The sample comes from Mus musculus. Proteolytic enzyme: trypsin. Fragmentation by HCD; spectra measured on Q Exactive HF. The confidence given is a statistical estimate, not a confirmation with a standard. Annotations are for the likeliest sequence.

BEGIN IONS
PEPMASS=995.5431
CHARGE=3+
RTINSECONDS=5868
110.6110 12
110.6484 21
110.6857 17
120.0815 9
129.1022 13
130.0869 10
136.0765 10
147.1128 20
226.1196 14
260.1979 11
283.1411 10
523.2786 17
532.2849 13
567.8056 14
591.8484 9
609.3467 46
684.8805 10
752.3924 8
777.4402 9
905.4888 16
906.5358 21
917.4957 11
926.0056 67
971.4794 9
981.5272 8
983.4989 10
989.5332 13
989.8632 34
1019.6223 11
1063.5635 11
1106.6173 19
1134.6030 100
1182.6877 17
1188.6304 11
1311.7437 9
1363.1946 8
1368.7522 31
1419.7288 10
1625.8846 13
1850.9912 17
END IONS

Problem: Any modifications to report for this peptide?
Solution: No reportable modification.

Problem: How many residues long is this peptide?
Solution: Length: 28 residues.

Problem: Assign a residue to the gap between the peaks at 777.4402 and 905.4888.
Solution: The spacing comes out at 128.0486. That corresponds to glutamine (Q), residue mass 128.0586.

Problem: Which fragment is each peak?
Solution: 1134.60 b12, 926.01 y16 2+, 609.35 b6, 989.86 prec-NH3 3+, 1368.75 y11, 906.54 y7, 147.11 y1, 1850.99 y16, 1182.69 y9, 523.28 b11-H2O 2+, 905.49 b9, 226.12 int. PQ, 567.81 b12 2+, 989.53 prec-H2O 3+, 532.28 b11 2+, 129.10 y1-H2O, 1625.88 y14, 1063.56 b11, 917.50 y16-NH3 2+, 260.20 y2, 1019.62 y8, 1188.63 y22 2+, 983.50 b20 2+, 130.09 y1-NH3, 1419.73 b27 2+, 136.08 imm. Y, 283.14 int. GPQ, 684.88 y11 2+, 777.44 b8, 120.08 imm. F, 591.85 y9 2+, 1311.74 y10, 1363.19 b26 2+, 752.39 b16 2+, 981.53 y18-NH3 2+

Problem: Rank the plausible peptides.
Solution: RVAGPQPAQTGAPQGSLGEYLFERLTLK 99%

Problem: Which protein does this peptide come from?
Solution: Ferritin light chain 1 (Ftl1, P29391), residues 154 to 181 (other genes whose proteins hold it: 4).